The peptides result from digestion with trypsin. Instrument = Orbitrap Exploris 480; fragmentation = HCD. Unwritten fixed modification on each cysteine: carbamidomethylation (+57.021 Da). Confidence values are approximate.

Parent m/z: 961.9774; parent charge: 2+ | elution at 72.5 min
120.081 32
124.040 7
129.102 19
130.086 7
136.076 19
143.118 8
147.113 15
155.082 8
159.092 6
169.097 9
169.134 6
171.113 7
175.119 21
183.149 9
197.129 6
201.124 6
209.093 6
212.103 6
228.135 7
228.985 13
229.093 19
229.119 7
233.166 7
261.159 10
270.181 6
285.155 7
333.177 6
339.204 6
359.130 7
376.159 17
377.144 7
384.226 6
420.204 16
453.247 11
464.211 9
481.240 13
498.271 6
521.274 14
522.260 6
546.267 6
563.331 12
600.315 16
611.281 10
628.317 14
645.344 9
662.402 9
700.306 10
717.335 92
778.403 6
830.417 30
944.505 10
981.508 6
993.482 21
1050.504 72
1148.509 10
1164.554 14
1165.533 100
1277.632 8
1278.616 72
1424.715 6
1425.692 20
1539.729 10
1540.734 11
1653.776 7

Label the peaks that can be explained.
120.081  immonium F
129.102  a2
136.076  immonium Y
143.118  internal GI-CO
169.097  internal PA
171.113  internal GI
175.119  y1
201.124  internal LN[+0.9840]-CO
228.135  internal IN
229.093  internal NN
229.119  internal LN[+0.9840]
233.166  internal FL-CO
261.159  internal FL
270.181  b3
285.155  internal GIN
376.159  internal NNF
384.226  b4
420.204  y3
481.240  b5-NH3
498.271  b5
628.317  b6-NH3
645.344  b6
700.306  y6-NH3
717.335  y6
830.417  y7
993.482  y8
1050.504  y9
1148.509  y10-NH3
1165.533  y10
1278.616  y11
1425.692  y12
1539.729  y13
1540.734  y13 M+1
1653.776  y14

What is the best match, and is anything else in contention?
{"VGINNFLN[+0.9840]GYLPAENMR": 0.99}

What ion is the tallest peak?
That's y10 at m/z 1165.533, in other words the last 10 residues (NGYLPAENMR), charge 1+.

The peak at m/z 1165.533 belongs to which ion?
The peak at m/z 1165.533 belongs to y10, i.e. the last 10 residues (NGYLPAENMR), charge 1+.

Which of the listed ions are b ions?
b3, b4, b5 and b6.